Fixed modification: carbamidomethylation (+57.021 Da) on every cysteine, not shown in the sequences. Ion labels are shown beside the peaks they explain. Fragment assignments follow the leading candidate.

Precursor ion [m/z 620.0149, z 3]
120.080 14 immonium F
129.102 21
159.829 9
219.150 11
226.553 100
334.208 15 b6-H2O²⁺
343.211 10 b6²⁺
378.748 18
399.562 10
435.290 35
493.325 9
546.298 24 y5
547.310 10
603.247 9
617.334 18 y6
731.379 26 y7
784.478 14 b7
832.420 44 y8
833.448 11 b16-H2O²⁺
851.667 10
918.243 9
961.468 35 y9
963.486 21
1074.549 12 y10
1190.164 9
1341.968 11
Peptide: GRPVKFVIETNAGNTVR
Estimated probability: 0.90
Modified residues: none | Elemental formula: C81H136N26O24 | Matched intensity: 43% | Bond coverage: 7 of 16 | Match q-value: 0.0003 | Stretches of unproven order: G1-F6, G13-R17

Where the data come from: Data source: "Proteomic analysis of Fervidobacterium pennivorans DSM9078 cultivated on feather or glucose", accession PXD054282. The sample was sourced from Fervidobacterium pennivorans DSM 9078. Recorded for this sample: strain: DSM 9078; genome: CP003260. The digest was prepared with trypsin. Data were collected on Orbitrap Exploris 480.